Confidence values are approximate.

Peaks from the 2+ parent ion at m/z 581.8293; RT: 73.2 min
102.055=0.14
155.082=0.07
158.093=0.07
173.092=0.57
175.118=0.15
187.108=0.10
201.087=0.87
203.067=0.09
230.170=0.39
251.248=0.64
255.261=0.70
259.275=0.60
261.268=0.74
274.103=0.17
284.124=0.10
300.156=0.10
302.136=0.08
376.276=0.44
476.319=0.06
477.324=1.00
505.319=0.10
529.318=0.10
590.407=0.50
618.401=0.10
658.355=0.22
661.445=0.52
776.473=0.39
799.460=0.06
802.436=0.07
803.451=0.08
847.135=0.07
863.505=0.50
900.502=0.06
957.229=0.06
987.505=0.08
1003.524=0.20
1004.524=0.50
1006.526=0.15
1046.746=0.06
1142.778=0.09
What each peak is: 376.276 y_1; 477.324 y_2; 590.407 y_3; 661.445 y_4; 776.473 y_5; 863.505 y_6; 201.087 b_2; 300.156 b_3; 173.092 a_2; 187.108 int. VS; 203.067 int. SD; 274.103 int. SDA; 284.124 int. VSD-H2O; 302.136 int. VSD; 102.055 immonium E; 230.170 tag ion
Call: AEVSDALTK[+229.1629]
Probability correct: 0.99
Alternatives: n/a
Modified residues: a TMT 6/10/11-plex tag on K9; Chemical formula: C47[13C]4H88N11[15N]O18; Share of listed intensity explained: 54%; Bond coverage: 7 of 8; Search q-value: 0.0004; Observed mass: 1161.644 Da

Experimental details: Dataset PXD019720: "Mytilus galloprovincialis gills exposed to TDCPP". The sample originates from Mytilus galloprovincialis. Sample details: run type: fraction series; material: gills; mixed conditions: control, solvent control (acetone) and TDCPP 10 µg/L at 7 and 28 days; extract: high pH reversed-phase peptide fraction; fraction: fraction 1. Protease used: trypsin. Which instrument? LTQ Orbitrap Elite.